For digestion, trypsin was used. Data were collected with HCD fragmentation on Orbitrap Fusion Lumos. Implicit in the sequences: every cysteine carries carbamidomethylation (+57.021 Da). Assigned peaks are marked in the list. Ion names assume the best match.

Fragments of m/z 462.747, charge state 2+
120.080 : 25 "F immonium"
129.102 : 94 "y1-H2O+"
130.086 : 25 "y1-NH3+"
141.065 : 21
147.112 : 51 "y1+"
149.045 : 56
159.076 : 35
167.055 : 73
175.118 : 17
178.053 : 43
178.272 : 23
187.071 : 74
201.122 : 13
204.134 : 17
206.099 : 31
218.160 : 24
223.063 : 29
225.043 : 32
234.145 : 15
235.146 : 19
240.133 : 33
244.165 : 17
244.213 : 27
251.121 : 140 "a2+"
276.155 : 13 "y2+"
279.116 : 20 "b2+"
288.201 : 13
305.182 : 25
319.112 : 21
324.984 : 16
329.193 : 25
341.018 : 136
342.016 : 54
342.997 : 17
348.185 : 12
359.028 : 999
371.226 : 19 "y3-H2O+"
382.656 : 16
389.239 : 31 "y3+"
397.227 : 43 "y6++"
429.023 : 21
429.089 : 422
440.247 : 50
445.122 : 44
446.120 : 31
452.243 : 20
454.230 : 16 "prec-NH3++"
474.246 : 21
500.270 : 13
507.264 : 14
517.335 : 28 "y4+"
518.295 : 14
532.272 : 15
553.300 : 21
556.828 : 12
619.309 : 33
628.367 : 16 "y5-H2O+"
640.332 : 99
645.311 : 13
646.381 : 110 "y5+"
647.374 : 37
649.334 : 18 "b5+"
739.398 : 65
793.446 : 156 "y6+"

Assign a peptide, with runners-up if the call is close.
1) MFEKLEK, probability 0.99

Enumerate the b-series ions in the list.
b2 and b5.

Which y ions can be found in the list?
y1, y2, y3, y4, y5 and y6.

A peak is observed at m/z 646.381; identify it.
The ion y5+ accounts for m/z 646.381: the last 5 residues (EKLEK), charge 1+.

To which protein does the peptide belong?
Trifunctional enzyme subunit alpha, mitochondrial (Hadha, Q8BMS1), residues 126 to 132.